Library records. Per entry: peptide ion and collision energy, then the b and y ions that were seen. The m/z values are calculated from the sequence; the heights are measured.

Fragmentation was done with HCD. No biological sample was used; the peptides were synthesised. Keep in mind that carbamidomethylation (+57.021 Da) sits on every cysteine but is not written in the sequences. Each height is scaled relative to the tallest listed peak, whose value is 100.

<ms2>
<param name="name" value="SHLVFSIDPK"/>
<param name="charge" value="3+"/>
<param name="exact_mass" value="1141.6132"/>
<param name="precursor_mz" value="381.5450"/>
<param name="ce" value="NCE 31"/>
<mz>147.113 169.595 180.100 225.098 244.166 338.182 359.193 403.226 437.251 472.277 498.761 559.309 584.319 671.351 706.377</mz>
<height>45 9 12 31 100 62 17 8 32 15 2 39 13 8 8</height>
<annotation>"y1" "b3^2+" "y3^2+" "b2" "y2" "b3" "y3" "y7^2+" "b4" "y4" "b9^2+" "y5" "b5" "b6" "y6"</annotation>
</ms2>

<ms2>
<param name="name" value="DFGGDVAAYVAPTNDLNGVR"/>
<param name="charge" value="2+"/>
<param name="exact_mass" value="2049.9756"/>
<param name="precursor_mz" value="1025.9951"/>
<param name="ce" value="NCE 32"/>
<mz>175.119 263.103 320.124 331.209 377.146 445.252 492.173 558.336 578.309 591.241 662.278 733.315 787.406 888.453 896.378 985.506 1056.543 1155.612 1318.675 1389.712 1460.749 1559.818</mz>
<height>27 8 5 6 21 1 19 19 3 16 24 9 5 4 20 100 42 29 35 38 9 3</height>
<annotation>"y1" "b2" "b3" "y3" "b4" "y4" "b5" "y5" "y11^2+" "b6" "b7" "b8" "y7" "y8" "b9" "y9" "y10" "y11" "y12" "y13" "y14" "y15"</annotation>
</ms2>

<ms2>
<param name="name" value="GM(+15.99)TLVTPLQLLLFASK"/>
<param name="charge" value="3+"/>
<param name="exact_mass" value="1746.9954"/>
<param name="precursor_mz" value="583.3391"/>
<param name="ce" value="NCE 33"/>
<mz>147.113 205.064 234.145 283.171 305.182 306.112 419.196 452.250 518.264 565.334 615.876 619.312 678.419 791.503 919.561 1032.645 1129.698</mz>
<height>24 38 43 32 49 40 33 81 15 100 12 35 96 87 72 41 29</height>
<annotation>"y1" "b2" "y2" "y5^2+" "y3" "b3" "b4" "y4" "b5" "y5" "y11^2+" "b6" "y6" "y7" "y8" "y9" "y10"</annotation>
</ms2>

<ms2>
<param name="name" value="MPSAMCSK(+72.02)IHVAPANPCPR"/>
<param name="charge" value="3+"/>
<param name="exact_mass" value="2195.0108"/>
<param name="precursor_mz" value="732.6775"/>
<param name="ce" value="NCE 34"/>
<mz>175.119 229.101 272.172 316.133 441.716 657.804 1118.552</mz>
<height>100 17 17 13 50 10 11</height>
<annotation>"y1" "b2" "y2" "b3" "y8^2+" "b11^2+" "y10"</annotation>
</ms2>

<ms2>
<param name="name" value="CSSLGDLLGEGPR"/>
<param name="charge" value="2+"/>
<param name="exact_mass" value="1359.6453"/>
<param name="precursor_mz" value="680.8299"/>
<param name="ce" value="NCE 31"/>
<mz>175.119 248.070 272.172 329.193 335.102 448.186 458.236 513.783 515.257 557.299 628.341 733.319 741.425 856.452 913.474 1026.558 1113.590 1200.622</mz>
<height>28 40 10 29 39 2 13 1 44 1 16 2 22 14 100 23 42 9</height>
<annotation>"y1" "b2" "y2" "y3" "b3" "b4" "y4" "y10^2+" "y5" "y11^2+" "y6" "b7" "y7" "y8" "y9" "y10" "y11" "y12"</annotation>
</ms2>

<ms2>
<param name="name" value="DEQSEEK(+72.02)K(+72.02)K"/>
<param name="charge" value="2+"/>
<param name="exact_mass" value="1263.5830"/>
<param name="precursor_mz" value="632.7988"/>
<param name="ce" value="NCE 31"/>
<mz>147.113 245.077 338.697 347.229 373.135 403.219 446.735 460.167 510.764 547.345 559.746 575.285 589.210 676.388 718.253 805.430 892.462 918.369 1020.521</mz>
<height>35 58 1 45 23 1 1 8 6 34 1 3 1 37 1 32 100 1 22</height>
<annotation>"y1" "b2" "y4^2+" "y2" "b3" "y5^2+" "y6^2+" "b4" "y7^2+" "y3" "b8^2+" "y8^2+" "b5" "y4" "b6" "y5" "y6" "b7" "y7"</annotation>
</ms2>

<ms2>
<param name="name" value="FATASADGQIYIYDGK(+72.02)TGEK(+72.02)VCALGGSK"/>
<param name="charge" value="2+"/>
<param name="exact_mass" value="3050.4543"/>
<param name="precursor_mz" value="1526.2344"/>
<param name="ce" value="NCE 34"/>
<mz>147.113 348.188 461.272 532.309</mz>
<height>35 100 51 52</height>
<annotation>"y1" "y4" "y5" "y6"</annotation>
</ms2>

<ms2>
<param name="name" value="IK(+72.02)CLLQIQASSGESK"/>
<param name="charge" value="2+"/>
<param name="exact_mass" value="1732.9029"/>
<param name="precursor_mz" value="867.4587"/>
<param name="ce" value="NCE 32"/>
<mz>147.113 234.145 314.207 333.159 363.187 420.209 474.238 507.241 517.759 594.273 657.858 665.310 793.369 810.917 906.453 1034.511 1147.595 1227.677 1260.679</mz>
<height>16 18 100 5 4 14 2 28 2 36 4 37 31 1 53 50 41 1 18</height>
<annotation>"y1" "y2" "b2" "y7^2+" "y3" "y4" "b3" "y5" "y10^2+" "y6" "b11^2+" "y7" "y8" "y14^2+" "y9" "y10" "y11" "b10" "y12"</annotation>
</ms2>

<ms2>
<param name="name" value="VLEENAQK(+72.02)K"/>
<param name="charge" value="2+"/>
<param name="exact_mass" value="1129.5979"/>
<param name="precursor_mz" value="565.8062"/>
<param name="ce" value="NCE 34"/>
<mz>147.113 213.160 347.229 546.325 660.367 784.384 789.410 918.453 1031.537</mz>
<height>100 60 52 16 36 51 44 100 21</height>
<annotation>"y1" "b2" "y2" "y4" "y5" "b7" "y6" "y7" "y8"</annotation>
</ms2>

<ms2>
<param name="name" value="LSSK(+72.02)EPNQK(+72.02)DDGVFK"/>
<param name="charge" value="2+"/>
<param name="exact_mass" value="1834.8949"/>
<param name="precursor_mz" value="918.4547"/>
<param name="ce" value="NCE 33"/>
<mz>147.113 201.123 288.155 294.181 450.271 488.271 565.298 610.301 617.314 680.325 880.441 1008.500 1122.543 1219.595 1348.638 1635.786</mz>
<height>6 8 12 17 9 4 8 12 5 11 12 5 8 100 15 4</height>
<annotation>"y1" "b2" "b3" "y2" "y4" "b4" "y5" "y10^2+" "b5" "y6" "y7" "y8" "y9" "y10" "y11" "y13"</annotation>
</ms2>